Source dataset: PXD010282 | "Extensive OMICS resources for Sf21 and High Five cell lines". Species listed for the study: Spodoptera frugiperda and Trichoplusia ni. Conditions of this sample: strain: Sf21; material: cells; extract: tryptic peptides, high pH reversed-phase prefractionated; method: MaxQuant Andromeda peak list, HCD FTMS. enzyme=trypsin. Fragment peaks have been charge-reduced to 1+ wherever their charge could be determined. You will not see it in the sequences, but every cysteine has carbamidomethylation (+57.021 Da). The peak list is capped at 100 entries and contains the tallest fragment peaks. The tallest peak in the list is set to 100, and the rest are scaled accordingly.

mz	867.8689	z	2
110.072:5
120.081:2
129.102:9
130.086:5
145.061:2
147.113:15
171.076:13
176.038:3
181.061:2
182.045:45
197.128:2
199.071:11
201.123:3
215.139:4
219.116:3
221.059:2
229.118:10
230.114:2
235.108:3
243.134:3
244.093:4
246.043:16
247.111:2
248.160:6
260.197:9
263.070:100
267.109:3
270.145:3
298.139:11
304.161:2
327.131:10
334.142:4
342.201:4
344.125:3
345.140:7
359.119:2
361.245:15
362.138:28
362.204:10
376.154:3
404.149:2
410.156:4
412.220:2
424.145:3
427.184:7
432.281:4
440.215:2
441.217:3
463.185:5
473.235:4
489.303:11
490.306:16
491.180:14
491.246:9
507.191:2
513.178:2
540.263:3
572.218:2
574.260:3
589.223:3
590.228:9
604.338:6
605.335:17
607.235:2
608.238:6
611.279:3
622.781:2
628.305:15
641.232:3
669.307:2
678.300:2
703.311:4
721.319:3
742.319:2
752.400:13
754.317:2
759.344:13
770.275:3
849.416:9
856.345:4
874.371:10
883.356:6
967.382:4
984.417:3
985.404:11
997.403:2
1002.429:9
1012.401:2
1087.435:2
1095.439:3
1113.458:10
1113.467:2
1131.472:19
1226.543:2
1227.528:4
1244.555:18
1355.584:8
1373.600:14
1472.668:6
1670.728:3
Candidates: {"DM(+15.99)VELEQDMHENTK": 0.99}
Mass error: -0.2 ppm; Matched intensity: 60%; Bond coverage: 12 of 13; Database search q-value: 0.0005; Protein match: MICOS complex subunit MIC60 (LOC118270324, A0A9R0D698); Residues: 203-216; Organism: Spodoptera frugiperda
Ions assigned:
  110.072 immonium H
  129.102 y1-H2O
  130.086 y1-NH3
  147.113 y1
  199.071 b2-CH4SO
  201.123 internal VE-CO
  215.139 internal EL-CO
  219.116 internal M(+15.99)V-CO
  229.118 internal VE
  243.134 internal EL
  244.093 internal QD
  247.111 internal M(+15.99)V
  248.160 y2
  263.070 b2
  267.109 internal HE
  298.139 b3-CH4SO
  327.131 internal ENT-H2O
  334.142 a3
  342.201 internal VEL
  344.125 b3-H2O
  345.140 internal ENT
  362.138 b3
  362.204 y3
  376.154 internal M(+15.99)VE
  427.184 b4-CH4SO
  463.185 a4
  473.235 y4-H2O
  491.180 b4
  491.246 y4
  513.178 internal DMHE
  540.263 b5-CH4SO
  611.279 y5-NH3
  622.781 y10(2+)
  628.305 y5
  669.307 b6-CH4SO
  678.300 y11-H2O(2+)
  742.319 y6-NH3
  759.344 y6
  874.371 y7
  984.417 y8-H2O
  985.404 y8-NH3
  1002.429 y8
  1113.467 y9-H2O
  1131.472 y9
  1226.543 y10-H2O
  1227.528 y10-NH3
  1244.555 y10
  1355.584 y11-H2O
  1373.600 y11
  1472.668 y12